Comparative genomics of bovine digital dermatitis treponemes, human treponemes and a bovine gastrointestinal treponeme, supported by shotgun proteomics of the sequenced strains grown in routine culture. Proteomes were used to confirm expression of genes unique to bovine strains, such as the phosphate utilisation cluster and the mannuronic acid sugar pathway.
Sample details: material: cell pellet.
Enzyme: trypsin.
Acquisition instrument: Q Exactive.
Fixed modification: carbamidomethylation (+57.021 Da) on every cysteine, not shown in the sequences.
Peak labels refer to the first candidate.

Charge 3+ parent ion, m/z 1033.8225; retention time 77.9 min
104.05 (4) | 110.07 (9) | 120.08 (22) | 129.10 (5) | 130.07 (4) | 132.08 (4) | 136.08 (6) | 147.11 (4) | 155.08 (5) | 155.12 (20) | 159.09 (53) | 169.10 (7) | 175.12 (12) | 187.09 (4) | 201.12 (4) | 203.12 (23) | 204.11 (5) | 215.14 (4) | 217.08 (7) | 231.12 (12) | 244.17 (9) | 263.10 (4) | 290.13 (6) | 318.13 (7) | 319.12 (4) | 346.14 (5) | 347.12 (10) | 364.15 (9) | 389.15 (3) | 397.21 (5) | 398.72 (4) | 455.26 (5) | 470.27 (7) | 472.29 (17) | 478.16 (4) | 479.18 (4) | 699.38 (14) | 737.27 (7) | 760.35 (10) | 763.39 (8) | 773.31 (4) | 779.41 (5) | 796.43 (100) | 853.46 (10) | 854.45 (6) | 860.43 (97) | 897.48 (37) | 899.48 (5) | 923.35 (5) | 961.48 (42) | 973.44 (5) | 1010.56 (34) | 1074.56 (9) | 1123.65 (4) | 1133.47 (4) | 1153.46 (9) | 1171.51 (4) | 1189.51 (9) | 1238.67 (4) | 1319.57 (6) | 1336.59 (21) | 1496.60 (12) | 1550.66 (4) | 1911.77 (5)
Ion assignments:
ion	m/z
y1 +R	175.12
y4 +PSL	472.29
y8	860.43
y9 +T	961.48
y10 +I	1074.56
b2 +VM	231.12
b8	1153.46
y4-NH3	455.26
y7-CH4SO	699.38
y8-CH4SO	796.43
y9-CH4SO	897.48
y10-CH4SO	1010.56
y11-CH4SO	1123.65
y12-CH4SO	1238.67
a2	203.12
PG internal	155.08
PA internal	169.10
SL internal	201.12
IT internal	215.14
TD internal	217.08
DF internal	263.10
MW-CO internal	290.13
MW internal	318.13
WC-CO internal	319.12
DFT-H2O internal	346.14
WC internal	347.12
DFT internal	364.15
PGSM[Oxidation] internal	389.15
PAID internal	397.21
MWC internal	478.16
DFTD internal	479.18
Imm-M	104.05
Imm-H	110.07
Imm-F	120.08
Imm-Y	136.08
Imm-W	159.09
Hits:
#1 VMWCFYEHPAIDFTDIITPGSM[Oxidation]PSLR (prob. 90%)
Modified residues: oxidation on M22
Chemical formula: C141H207N33O40S3
Precursor error: +3.8 ppm
Share of listed intensity explained: 75%
Observed mass: 3098.446 Da
Residues the ladder does not order: V1-M2, W3-H8, P9-I16, P19-M22, P23-L25